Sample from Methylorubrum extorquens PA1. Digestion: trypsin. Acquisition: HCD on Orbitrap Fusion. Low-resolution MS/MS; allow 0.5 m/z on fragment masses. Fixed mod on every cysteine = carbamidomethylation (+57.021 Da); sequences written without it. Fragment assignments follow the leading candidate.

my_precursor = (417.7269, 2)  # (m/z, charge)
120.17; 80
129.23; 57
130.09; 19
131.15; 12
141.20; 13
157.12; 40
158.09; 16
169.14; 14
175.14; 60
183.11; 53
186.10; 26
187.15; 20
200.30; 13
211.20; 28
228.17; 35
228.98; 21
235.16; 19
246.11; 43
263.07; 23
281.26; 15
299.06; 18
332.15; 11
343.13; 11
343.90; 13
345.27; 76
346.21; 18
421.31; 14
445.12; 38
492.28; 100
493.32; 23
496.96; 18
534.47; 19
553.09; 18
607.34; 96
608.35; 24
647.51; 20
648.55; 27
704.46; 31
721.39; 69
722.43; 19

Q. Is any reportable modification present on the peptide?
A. No modification to report.

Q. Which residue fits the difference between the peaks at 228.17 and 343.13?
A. Spacing 114.96 -> aspartate (D), residue mass 115.03.

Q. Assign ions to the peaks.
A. y1 175.14, y2 246.11, y3 345.27, y4 492.28, y5 607.34, y6 721.39, b2 228.17, b3 343.13, y1-H2O 157.12, b2-NH3 211.20, a2 200.30, imm F 120.17, y4 isotope 493.32, y5 isotope 608.35, y6 isotope 722.43

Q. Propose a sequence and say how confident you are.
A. LNDFVAR
How sure: firm

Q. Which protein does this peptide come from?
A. ATP synthase subunit b 1 (atpF1, A9VYW7), residues 94 to 100.